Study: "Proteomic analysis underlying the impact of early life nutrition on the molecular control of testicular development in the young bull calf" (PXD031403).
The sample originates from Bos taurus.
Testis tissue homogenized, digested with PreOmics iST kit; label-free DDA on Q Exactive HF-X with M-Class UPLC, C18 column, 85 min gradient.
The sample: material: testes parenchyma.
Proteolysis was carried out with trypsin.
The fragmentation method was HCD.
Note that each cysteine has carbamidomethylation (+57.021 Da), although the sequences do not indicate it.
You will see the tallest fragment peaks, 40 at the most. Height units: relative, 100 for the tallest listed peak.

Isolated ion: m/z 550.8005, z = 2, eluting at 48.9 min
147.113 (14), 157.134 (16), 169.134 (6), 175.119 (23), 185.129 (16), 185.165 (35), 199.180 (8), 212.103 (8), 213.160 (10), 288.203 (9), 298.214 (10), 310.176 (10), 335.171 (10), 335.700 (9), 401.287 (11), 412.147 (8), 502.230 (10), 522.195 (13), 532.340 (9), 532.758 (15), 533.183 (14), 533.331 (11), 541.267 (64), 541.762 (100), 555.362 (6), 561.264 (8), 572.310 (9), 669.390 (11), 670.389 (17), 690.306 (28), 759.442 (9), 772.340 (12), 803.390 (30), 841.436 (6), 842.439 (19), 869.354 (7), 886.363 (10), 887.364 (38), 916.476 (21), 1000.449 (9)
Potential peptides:
1) ALLLEEQER (confidence 0.99)
Mass error: -0.8 ppm | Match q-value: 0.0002 | Protein: Guanylate binding protein 1 (GBP1, F1MY62) | Protein positions: 571-579 | Species: Bos taurus
Explained peaks: 157.134 (a(2)), 175.119 (y(1)), 185.129 (b(2)), 298.214 (b(3)), 561.264 (y(4)), 690.306 (y(5)), 803.390 (y(6)), 916.476 (y(7))